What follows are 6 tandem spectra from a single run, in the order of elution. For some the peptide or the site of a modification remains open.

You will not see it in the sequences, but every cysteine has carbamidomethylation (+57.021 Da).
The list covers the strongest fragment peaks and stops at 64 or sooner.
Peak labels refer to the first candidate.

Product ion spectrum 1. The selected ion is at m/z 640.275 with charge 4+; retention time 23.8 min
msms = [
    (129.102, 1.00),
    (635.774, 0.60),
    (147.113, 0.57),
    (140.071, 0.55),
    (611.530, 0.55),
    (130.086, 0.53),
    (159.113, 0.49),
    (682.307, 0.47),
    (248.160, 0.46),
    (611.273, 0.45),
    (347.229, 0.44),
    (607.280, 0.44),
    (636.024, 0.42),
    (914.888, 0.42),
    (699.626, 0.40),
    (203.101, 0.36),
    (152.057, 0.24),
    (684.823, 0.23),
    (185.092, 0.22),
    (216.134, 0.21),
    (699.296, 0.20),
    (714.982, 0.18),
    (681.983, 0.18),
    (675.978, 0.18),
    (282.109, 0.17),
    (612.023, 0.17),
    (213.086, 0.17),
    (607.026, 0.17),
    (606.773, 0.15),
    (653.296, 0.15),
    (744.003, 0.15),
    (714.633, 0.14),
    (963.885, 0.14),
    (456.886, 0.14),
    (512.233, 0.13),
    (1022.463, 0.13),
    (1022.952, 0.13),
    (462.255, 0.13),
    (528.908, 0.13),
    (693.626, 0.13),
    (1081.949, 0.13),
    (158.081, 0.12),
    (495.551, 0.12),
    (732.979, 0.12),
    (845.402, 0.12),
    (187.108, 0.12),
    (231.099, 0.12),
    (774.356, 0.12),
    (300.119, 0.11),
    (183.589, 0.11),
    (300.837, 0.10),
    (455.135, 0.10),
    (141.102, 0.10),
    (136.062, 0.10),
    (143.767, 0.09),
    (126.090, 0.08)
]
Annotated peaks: {"129.102": "y1-H2O", "130.086": "y1-NH3", "147.113": "y1", "159.113": "int SV-CO", "187.108": "int SV", "203.101": "a2", "213.086": "b2-H2O", "216.134": "int SK", "231.099": "b2", "248.160": "y2", "300.119": "b3-H2O", "347.229": "y3", "462.255": "y4", "635.774": "parent-H2O^4+", "636.024": "parent-NH3^4+", "684.823": "y12-H3PO4^2+", "714.633": "y18^3+", "774.356": "y7-H3PO4", "845.402": "y8-H3PO4", "914.888": "y16-H3PO4^2+", "963.885": "y16^2+", "1022.463": "y18-H3PO4^2+"}
Peptide: ETSVSKEDTDHEEKAS[Phospho]NEDVTK (90%)

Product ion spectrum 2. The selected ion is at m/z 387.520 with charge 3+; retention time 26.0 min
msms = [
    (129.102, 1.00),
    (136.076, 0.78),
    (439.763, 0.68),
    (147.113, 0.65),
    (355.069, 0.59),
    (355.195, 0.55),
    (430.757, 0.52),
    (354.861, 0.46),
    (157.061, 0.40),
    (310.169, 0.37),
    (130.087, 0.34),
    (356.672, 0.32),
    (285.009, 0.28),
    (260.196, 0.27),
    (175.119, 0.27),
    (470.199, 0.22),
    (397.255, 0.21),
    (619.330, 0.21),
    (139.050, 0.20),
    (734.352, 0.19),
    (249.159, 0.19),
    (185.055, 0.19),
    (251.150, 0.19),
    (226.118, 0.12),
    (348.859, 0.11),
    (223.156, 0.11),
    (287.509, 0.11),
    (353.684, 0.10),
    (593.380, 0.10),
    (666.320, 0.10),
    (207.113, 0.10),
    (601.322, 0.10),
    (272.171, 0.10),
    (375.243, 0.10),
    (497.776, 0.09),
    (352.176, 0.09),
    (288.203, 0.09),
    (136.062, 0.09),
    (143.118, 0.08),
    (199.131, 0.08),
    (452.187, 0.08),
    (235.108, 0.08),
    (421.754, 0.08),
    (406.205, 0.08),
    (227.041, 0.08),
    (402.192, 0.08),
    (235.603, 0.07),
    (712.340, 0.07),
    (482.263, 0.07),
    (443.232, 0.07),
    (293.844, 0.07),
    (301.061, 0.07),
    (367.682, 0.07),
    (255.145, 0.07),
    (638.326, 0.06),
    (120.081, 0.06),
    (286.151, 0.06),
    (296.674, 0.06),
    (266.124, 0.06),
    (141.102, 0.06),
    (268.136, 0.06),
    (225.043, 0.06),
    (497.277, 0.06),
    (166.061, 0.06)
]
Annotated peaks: {"129.102": "y1-H2O", "130.087": "y1-NH3", "147.113": "y1", "185.055": "b2-H3PO4", "199.131": "y3^2+", "235.603": "b4-H3PO4^2+", "260.196": "y2", "354.861": "parent-H3PO4^3+", "355.195": "parent-H3PO4^3+ M+1", "375.243": "y6^2+", "397.255": "y3", "402.192": "b7-H3PO4^2+", "430.757": "y7-H2O^2+", "439.763": "y7^2+", "470.199": "b4-H3PO4", "497.277": "y8^2+", "593.380": "y5", "666.320": "b6-H3PO4"}
Peptide: S[Phospho]DERPVHIK (99%)

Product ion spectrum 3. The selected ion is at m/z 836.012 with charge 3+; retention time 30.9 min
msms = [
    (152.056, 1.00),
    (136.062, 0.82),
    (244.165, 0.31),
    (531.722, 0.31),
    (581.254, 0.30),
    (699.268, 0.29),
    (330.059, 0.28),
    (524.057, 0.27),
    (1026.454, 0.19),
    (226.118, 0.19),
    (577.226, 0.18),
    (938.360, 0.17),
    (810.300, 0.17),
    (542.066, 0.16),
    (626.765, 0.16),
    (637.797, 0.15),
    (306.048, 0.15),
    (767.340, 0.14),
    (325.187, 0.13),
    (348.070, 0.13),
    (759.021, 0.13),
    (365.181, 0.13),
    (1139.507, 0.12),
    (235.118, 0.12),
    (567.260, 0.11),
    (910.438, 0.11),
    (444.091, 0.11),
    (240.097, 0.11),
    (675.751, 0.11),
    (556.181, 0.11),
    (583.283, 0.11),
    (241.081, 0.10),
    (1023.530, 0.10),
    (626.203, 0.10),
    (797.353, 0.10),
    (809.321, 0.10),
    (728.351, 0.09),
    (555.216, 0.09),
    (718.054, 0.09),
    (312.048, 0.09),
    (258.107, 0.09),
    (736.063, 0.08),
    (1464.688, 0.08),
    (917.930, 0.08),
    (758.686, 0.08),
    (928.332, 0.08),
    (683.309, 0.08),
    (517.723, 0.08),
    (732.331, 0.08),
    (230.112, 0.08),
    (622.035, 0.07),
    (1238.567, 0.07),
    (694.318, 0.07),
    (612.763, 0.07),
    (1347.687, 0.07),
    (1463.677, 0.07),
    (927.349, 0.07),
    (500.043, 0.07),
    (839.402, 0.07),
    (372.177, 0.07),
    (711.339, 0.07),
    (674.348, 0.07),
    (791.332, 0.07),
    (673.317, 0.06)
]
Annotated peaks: {"230.112": "a2", "240.097": "b2-H2O", "241.081": "b2-NH3", "244.165": "y2", "258.107": "b2", "325.187": "int PQV", "365.181": "y8-H3PO4^2+", "372.177": "int PHH", "555.216": "y5", "675.751": "b11-NH3^2+", "699.268": "y7", "809.321": "y8-H2O", "810.300": "y8-NH3", "917.930": "y17^2+", "938.360": "y9-NH3", "1139.507": "y11", "1238.567": "y12", "1463.677": "y14", "1464.688": "y14 M+1"}
Peptide: QESCS[Phospho]PHHPQVLAQQGSGSS[Phospho]PK (60%); alternatively QES[Phospho]CSPHHPQVLAQQGSGSS[Phospho]PK (10%); alternatively QESCS[Phospho]PHHPQVLAQQGSGS[Phospho]SPK (10%); alternatively none of these (20%)

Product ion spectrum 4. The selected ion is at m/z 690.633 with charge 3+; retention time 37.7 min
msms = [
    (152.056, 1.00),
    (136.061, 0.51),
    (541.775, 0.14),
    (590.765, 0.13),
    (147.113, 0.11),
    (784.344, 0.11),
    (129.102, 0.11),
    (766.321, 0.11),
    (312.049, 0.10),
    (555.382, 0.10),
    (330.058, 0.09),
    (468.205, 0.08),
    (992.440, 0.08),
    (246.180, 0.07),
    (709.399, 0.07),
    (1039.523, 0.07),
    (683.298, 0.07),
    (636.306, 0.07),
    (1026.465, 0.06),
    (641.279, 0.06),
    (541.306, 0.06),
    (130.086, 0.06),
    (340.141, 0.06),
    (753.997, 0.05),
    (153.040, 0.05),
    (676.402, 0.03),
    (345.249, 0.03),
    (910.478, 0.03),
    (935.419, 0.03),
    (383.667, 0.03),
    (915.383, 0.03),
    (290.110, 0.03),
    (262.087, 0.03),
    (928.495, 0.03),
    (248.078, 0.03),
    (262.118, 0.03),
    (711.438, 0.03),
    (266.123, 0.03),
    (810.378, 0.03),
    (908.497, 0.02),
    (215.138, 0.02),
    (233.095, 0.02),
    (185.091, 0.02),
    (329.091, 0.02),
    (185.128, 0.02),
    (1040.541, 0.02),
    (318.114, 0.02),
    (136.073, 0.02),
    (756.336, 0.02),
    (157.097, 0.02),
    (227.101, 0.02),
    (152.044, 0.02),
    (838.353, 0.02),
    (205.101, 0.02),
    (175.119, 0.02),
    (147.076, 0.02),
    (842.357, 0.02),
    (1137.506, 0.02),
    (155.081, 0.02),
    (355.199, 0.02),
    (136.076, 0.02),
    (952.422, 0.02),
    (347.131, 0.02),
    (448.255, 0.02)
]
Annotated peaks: {"129.102": "y1-H2O", "130.086": "y1-NH3", "147.113": "y1", "246.180": "y2", "340.141": "b3", "345.249": "y3", "383.667": "b7-H2O^2+", "468.205": "b4", "555.382": "y5", "683.298": "b6", "711.438": "y7-H3PO4", "766.321": "b7-H2O", "784.344": "b7", "915.383": "b8", "928.495": "y9-H3PO4", "952.422": "y8-NH3", "1026.465": "y9", "1137.506": "y10-H2O"}
Peptide: AMHQSQTMEGCSS[Phospho]PIVVK (75%); alternatively AMHQSQTMEGCS[Phospho]SPIVVK (20%)

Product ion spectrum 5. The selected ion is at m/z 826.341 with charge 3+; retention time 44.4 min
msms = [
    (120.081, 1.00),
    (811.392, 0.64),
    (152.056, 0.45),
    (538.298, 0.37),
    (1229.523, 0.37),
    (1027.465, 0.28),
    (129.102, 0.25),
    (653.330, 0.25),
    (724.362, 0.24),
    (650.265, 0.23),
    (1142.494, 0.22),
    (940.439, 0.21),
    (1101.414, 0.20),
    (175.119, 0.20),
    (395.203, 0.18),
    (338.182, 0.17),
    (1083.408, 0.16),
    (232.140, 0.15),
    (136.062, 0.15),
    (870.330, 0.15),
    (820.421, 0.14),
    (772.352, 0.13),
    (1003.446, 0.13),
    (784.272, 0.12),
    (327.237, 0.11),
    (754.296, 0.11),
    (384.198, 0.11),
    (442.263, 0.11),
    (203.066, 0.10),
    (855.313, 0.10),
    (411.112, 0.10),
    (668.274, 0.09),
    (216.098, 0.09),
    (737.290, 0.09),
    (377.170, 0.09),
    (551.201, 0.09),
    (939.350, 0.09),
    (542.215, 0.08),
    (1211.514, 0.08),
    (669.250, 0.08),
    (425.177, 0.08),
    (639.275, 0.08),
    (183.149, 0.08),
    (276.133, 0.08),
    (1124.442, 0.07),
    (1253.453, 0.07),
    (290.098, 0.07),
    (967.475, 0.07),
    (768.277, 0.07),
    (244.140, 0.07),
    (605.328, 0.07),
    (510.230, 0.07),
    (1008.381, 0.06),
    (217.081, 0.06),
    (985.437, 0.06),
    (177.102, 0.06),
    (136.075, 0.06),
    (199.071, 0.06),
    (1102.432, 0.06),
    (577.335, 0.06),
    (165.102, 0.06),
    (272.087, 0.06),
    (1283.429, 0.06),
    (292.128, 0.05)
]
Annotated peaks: {"120.081": "imm. F", "136.075": "imm. Y", "175.119": "y1", "199.071": "int SE-H2O", "203.066": "int SD", "217.081": "int SE", "244.140": "b2", "272.087": "int SDS-H2O", "290.098": "int SDS", "292.128": "int SGF", "338.182": "y2", "384.198": "b4-H3PO4", "538.298": "y4", "551.201": "b5-H2O", "650.265": "b6-H2O", "653.330": "y5", "668.274": "b6", "724.362": "y6", "737.290": "b7-H2O", "772.352": "b8-H3PO4", "811.392": "y7", "870.330": "b8", "939.350": "b9-H2O", "940.439": "y8", "1003.446": "b11-H3PO4", "1027.465": "y9", "1083.408": "b11-H2O", "1101.414": "b11", "1142.494": "y10", "1211.514": "y11-H2O", "1229.523": "y11"}
Peptide: RSS[Phospho]ASVSDSSGFSDSESADSLYR (80%); alternatively RS[Phospho]SASVSDSSGFSDSESADSLYR (15%)

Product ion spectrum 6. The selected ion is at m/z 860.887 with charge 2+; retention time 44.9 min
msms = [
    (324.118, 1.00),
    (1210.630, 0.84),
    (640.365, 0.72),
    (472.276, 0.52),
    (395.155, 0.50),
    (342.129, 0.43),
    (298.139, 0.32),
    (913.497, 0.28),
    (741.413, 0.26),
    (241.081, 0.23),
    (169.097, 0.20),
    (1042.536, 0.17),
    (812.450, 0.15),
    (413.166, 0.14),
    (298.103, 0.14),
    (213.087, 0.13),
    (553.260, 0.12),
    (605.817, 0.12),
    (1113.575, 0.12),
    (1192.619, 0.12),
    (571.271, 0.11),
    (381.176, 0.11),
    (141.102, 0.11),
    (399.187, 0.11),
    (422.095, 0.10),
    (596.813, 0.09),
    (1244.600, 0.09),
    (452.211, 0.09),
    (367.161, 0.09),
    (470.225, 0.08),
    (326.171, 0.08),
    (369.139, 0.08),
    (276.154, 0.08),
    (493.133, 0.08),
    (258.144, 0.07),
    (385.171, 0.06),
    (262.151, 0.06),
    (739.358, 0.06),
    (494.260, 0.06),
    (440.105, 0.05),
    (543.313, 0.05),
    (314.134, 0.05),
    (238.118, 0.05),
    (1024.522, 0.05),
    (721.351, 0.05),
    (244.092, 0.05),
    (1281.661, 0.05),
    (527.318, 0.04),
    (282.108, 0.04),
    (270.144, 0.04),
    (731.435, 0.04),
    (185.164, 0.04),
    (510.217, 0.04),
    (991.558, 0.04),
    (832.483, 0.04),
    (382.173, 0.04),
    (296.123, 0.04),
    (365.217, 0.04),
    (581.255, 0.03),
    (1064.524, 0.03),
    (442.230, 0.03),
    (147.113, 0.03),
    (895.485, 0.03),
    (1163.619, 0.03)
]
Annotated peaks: {"141.102": "int AP-CO", "147.113": "y1", "169.097": "int AP", "241.081": "b2-H3PO4", "258.144": "y2-H2O", "270.144": "int TAP", "276.154": "y2", "298.139": "int PAE", "326.171": "int PVE", "342.129": "b3-H3PO4", "365.217": "int PAPV", "399.187": "int ETAP", "413.166": "b4-H3PO4", "422.095": "b3-H2O", "440.105": "b3", "470.225": "int PAETA", "472.276": "y4", "493.133": "b4-H2O", "494.260": "int PAPVE", "510.217": "b5-H3PO4", "543.313": "y5", "571.271": "int PAETAT", "581.255": "b6-H3PO4", "596.813": "y12-H2O^2+", "605.817": "y12^2+", "640.365": "y6", "741.413": "y7", "812.450": "y8", "895.485": "y9-H2O", "913.497": "y9", "1024.522": "y10-H2O", "1042.536": "y10", "1113.575": "y11", "1192.619": "y12-H2O", "1210.630": "y12", "1281.661": "y13"}
Peptide: [Acetyl]-S[Phospho]ETAPAETATPAPVEK (95%)

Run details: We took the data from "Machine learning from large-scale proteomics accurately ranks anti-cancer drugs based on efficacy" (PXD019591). The sample under study is from Homo sapiens. Conditions of this sample: material: cancer cell line. Proteins were digested with trypsin. These are HCD spectra acquired on Q Exactive Plus.